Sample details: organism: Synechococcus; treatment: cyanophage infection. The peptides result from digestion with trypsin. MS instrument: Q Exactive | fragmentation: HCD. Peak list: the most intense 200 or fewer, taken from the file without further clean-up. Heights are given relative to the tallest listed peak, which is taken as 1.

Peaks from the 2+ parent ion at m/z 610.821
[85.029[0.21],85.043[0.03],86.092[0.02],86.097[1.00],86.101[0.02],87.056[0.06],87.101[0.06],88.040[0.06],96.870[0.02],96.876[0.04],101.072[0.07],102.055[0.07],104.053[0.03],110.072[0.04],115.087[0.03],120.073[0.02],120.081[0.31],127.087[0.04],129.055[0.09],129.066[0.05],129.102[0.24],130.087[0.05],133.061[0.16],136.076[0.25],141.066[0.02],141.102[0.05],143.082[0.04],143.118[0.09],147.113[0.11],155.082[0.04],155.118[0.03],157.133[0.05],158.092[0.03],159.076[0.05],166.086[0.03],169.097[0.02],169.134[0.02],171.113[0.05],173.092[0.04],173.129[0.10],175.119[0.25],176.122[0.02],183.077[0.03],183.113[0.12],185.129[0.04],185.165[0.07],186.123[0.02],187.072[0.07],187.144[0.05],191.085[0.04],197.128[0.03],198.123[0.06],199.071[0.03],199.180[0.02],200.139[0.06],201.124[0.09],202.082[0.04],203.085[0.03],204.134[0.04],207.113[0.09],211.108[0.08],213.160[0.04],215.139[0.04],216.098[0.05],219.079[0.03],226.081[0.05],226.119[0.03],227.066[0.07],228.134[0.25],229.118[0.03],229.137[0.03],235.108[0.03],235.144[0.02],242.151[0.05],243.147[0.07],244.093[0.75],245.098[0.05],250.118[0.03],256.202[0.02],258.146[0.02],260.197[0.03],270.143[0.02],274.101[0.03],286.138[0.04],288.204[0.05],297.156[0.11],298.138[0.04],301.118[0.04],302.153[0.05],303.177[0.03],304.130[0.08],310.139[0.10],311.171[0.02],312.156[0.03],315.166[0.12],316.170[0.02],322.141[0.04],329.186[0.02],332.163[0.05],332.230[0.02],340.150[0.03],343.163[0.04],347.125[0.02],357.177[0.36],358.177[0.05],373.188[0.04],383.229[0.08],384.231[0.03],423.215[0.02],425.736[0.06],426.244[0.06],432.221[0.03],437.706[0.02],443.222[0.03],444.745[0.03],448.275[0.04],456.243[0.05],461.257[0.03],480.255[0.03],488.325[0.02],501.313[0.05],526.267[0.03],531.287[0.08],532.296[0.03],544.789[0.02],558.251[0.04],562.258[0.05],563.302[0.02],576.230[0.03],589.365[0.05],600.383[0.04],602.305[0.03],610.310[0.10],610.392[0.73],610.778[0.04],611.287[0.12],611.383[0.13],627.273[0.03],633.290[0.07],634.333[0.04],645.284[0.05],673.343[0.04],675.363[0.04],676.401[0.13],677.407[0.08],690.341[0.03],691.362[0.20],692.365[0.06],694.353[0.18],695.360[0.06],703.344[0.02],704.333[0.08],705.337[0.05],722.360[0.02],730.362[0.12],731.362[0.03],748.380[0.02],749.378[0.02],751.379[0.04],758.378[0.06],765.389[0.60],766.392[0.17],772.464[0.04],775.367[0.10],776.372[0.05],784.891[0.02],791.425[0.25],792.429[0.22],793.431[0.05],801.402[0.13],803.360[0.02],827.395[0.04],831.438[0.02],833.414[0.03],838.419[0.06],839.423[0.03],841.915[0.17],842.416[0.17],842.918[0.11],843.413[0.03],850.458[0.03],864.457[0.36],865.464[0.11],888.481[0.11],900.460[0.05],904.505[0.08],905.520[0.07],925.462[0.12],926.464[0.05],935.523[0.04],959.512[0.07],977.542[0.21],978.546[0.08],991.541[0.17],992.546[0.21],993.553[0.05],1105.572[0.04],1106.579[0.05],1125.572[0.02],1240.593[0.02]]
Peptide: DQLVAYVQER (almost certain, 99%)
PTMs: none | Calculated monoisotopic mass: 1219.6197 Da | Bonds covered: 7 of 9 | Order not shown by the fragments: D1-Q2, Q8-E9
Fragment matches: imm(L/I) (86.097); b2+ (244.093); y6+ (765.389); y7+ (864.457); b3+ (357.177); imm(Y) (136.076); y1+ (175.119); y8+ (977.542); y5+ (694.353); y6+ 13C (766.392); y7+ 13C (865.464); y8+ 13C (978.546); y4+ (531.287); imm(E) (102.055); imm(Q) (101.072); b2-NH3+ (227.066); a1+ (88.040); y5+ 13C (695.360); imm(L/I) 13C (87.101); b2+ 13C (245.098); a2+ (216.098); b2-H2O+ (226.081); b3+ 13C (358.177); b4+ (456.243); parent-NH3++ (602.305); b6+ (690.341); b3-NH3+ (340.150); y1-NH3+ (158.092); y3+ (432.221); y1+ 13C (176.122); y9-NH3++ (544.789)
Likely also present: LNSLDSTSIIR/2 at m/z 609.84, with b2+ (228.134); y2+ (288.204); b3+ (315.166); y5+ (589.365); y6+ (676.401); b7+ (731.362); y7+ (791.425); y8+ (904.505); y9+ (991.541)